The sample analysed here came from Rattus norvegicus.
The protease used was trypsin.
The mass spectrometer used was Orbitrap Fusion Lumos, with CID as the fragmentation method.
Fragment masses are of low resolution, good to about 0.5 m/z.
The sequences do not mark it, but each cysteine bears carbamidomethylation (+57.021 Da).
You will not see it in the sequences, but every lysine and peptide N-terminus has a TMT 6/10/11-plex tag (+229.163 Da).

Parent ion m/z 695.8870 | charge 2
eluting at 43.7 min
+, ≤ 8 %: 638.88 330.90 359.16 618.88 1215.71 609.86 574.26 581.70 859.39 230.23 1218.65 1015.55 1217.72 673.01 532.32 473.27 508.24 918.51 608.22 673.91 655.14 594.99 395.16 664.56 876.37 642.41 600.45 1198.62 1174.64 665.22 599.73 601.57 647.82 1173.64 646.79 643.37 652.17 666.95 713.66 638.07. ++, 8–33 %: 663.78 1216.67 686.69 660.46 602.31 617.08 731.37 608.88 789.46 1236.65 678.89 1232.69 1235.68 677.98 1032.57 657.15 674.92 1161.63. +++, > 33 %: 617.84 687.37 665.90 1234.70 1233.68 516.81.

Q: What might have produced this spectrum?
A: ENEEQKR
Reliability: very strong, 99%

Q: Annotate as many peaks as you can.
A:
m/z 359.16: b1
m/z 473.27: b2
m/z 516.81: y6^2+
m/z 532.32: y2
m/z 574.26: a3
m/z 602.31: b3
m/z 608.88: b6^2+
m/z 642.41: y3-H2O
m/z 660.46: y3
m/z 687.37: precursor-H2O^2+
m/z 731.37: b4
m/z 789.46: y4
m/z 859.39: b5
m/z 918.51: y5
m/z 1015.55: y6-NH3
m/z 1032.57: y6
m/z 1198.62: b6-H2O
m/z 1216.67: b6
m/z 1217.72: b6 M+1

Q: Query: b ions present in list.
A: b1, b2, b3, b4, b5 and b6.

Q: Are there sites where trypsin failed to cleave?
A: The sequence shows 1: after K6.

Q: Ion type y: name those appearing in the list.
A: y2, y3, y4, y5 and y6.

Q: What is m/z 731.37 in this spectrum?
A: Peak m/z 731.37 -> b4: the first 4 residues (ENEE), charge 1+.